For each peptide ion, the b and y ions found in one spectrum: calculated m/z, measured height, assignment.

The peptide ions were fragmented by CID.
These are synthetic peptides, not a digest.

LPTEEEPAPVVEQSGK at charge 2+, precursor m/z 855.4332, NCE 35
291.166 | 2.0 [y3] / 312.192 | 1.0 [b3] / 419.225 | 3.0 [y4] / 441.234 | 4.0 [b4] / 457.751 | 2.0 [y9^2] /
548.267 | 9.0 [y5] / 570.277 | 8.0 [b5] / 647.336 | 9.0 [y6] / 699.320 | 27.0 [b6] / 750.365 | 2.0 [y14^2] /
796.372 | 1.0 [b7] / 798.891 | 20.0 [y15^2] / 843.457 | 21.0 [y8] / 867.409 | 4.0 [b8] / 914.494 | 4.0 [y9] /
1011.547 | 100.0 [y10] / 1063.531 | 4.0 [b10] / 1140.589 | 19.0 [y11] / 1162.599 | 5.0 [b11] / 1269.632 | 11.0 [y12] /
1291.642 | 3.0 [b12] / 1398.675 | 4.0 [y13] / 1419.700 | 2.0 [b13] / 1499.722 | 5.0 [y14]

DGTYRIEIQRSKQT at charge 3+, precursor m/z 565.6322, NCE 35
248.124 | 2.0 [y2] / 418.201 | 2.0 [b7^2] / 430.751 | 9.0 [y7^2] / 538.772 | 2.0 [b9^2] / 551.814 | 3.0 [y9^2] /
593.268 | 2.0 [b5] / 616.823 | 5.0 [b10^2] / 619.352 | 2.0 [y5] / 629.865 | 3.0 [y10^2] / 660.339 | 3.0 [b11^2] /
706.352 | 1.0 [b6] / 711.397 | 7.0 [y11^2] / 724.386 | 100.0 [b12^2] / 747.411 | 3.0 [y6] / 761.920 | 7.0 [y12^2] /
788.416 | 17.0 [b13^2] / 790.431 | 3.0 [y13^2] / 835.394 | 9.0 [b7] / 860.495 | 2.0 [y7]

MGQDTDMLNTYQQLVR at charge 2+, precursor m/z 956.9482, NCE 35
274.187 | 4.1 [y2] / 317.128 | 2.7 [b3] / 387.271 | 11.0 [y3] / 432.155 | 9.6 [b4] / 511.275 | 1.4 [y8^2] /
515.330 | 26.0 [y4] / 533.202 | 8.2 [b5] / 567.817 | 15.1 [y9^2] / 643.389 | 46.6 [y5] / 648.229 | 13.7 [b6] /
779.270 | 19.2 [b7] / 798.888 | 4.1 [y13^2] / 806.452 | 53.4 [y6] / 862.917 | 30.1 [y14^2] / 891.428 | 12.3 [y15^2] /
892.354 | 46.6 [b8] / 907.500 | 53.4 [y7] / 1006.397 | 12.3 [b9] / 1021.543 | 100.0 [y8] / 1107.445 | 16.4 [b10] /
1134.627 | 43.8 [y9] / 1265.667 | 27.4 [y10] / 1270.508 | 13.7 [b11] / 1380.694 | 30.1 [y11] / 1398.566 | 16.4 [b12] /
1481.742 | 15.1 [y12] / 1526.625 | 8.2 [b13] / 1596.769 | 6.8 [y13] / 1639.709 | 6.8 [b14] / 1738.777 | 20.5 [b15]